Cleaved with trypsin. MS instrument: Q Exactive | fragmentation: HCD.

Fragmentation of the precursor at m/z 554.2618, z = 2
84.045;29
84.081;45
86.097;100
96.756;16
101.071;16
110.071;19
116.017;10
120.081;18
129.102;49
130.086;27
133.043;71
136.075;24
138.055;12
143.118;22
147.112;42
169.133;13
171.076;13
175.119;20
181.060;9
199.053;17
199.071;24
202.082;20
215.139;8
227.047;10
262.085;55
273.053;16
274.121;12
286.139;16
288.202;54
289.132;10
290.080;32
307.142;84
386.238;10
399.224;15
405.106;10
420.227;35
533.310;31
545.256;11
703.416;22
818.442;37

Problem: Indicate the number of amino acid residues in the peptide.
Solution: Residues: 9.

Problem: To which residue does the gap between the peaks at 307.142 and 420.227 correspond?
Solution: The match is leucine or isoleucine (L/I): gap 113.085, residue mass 113.084.

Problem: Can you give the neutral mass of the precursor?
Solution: Applying (m/z − 1.00728) × 2 yields 1106.509 Da.

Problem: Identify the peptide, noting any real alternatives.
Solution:
  C[Carbamidomethyl]EDGILLC[Carbamidomethyl]K (99%)

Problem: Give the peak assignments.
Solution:
m/z 84.045: imm E-H2O
m/z 84.081: imm K-NH3
m/z 86.097: imm L/I
m/z 129.102: y1-H2O+
m/z 130.086: y1-NH3+
m/z 133.043: a1+
m/z 147.112: y1+
m/z 262.085: a2+
m/z 274.121: int(LC[Carbamidomethyl])
m/z 286.139: int(DGI)
m/z 289.132: y2-H2O+
m/z 290.080: b2+
m/z 307.142: y2+
m/z 399.224: int(DGIL)
m/z 405.106: b3+
m/z 420.227: y3+
m/z 533.310: y4+
m/z 545.256: parent-H2O++
m/z 703.416: y6+
m/z 818.442: y7+

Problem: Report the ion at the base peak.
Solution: The ion observed at m/z 86.097 is imm L/I. It represents the immonium ion of leucine or isoleucine.

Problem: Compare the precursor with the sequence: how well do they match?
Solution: From the calculated m/z, 554.2623, an error of -0.9 ppm follows.

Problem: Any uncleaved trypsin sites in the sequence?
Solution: No.